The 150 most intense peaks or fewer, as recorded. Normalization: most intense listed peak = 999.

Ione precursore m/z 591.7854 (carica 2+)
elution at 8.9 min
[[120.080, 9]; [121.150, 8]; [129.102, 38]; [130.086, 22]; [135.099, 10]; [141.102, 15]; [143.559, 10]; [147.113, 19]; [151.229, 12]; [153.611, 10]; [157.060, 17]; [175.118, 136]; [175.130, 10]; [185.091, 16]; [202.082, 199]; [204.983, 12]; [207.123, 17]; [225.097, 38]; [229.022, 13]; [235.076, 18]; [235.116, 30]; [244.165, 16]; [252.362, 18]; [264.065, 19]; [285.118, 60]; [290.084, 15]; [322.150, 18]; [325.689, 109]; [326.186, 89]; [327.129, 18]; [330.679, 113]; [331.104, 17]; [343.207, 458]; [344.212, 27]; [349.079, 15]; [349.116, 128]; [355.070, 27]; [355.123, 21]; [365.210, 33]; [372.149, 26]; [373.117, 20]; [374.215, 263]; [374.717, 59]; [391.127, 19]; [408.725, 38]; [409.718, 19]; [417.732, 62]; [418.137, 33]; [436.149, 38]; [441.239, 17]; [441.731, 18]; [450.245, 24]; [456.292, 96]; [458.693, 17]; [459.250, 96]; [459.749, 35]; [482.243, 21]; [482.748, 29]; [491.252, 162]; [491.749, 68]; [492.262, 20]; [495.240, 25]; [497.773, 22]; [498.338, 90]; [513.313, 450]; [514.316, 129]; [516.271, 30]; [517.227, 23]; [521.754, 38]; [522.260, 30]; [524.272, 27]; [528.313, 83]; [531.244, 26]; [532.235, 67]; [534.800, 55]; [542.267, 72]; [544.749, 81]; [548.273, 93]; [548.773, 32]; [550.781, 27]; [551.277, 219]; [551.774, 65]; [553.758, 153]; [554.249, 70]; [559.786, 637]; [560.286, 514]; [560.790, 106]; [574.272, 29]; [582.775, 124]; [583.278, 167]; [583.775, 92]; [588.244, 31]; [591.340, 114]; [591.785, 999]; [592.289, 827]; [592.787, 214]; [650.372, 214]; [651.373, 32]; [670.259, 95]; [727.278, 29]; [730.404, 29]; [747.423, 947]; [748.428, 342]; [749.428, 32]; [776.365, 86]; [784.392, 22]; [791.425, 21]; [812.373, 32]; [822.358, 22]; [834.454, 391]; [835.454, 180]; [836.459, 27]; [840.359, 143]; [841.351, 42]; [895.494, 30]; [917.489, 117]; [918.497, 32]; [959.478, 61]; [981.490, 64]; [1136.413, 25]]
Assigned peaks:
  175.118 y1
  185.091 internal SP
  202.082 b2
  207.123 internal PH-28
  235.076 internal M[Oxidation]S
  235.116 internal PH
  285.118 b3-64
  322.150 internal SPH
  325.689 y6^2
  331.104 b3-18
  343.207 y3
  344.212 y3+i
  349.116 b3
  372.149 b4-64
  374.215 y7^2
  374.717 y7^2+i
  408.725 y8-18^2
  417.732 y8^2
  418.137 b4-18
  436.149 b4
  456.292 y4
  459.250 y9-64^2
  459.749 y9-64^2+i
  482.243 y9-18^2
  491.252 y9^2
  513.313 y5
  514.316 y5+i
  516.271 y10-64^2
  548.273 y10^2
  548.773 y10^2+i
  559.786 p-64^2
  560.286 p-64^2+i
  560.790 p-64^2+2i
  582.775 p-18^2
  583.278 p-17^2
  583.775 p-17^2+i
  591.785 p^2
  592.289 p^2+i
  592.787 p^2+2i
  650.372 y6
  651.373 y6+i
  670.259 b6
  727.278 b7
  730.404 y7-17
  747.423 y7
  748.428 y7+i
  749.428 y7+2i
  776.365 b8-64
  812.373 a8
  822.358 b8-18
  834.454 y8
  835.454 y8+i
  836.459 y8+2i
  840.359 b8
  917.489 y9-64
  918.497 y9-64+i
  981.490 y9
Putative IDs:
1. SNM[Oxidation]SPHGLPAR, near certain, 99%
Mods: oxidation on M3
Formula: C48H79N17O16S
Matched intensity: 79%
Source protein: Metastasis-associated protein MTA1 (MTA1, Q13330)
Protein positions: 446-456
Precursor neutral mass: 1181.556 Da
Order not fixed by the main ion series: P9-A10

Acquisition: Origin (species): Homo sapiens. Sample conditions: run type: fraction series; strain: HEK293; material: cells; fraction: 22. The digest was prepared with trypsin. Fragmentation by HCD.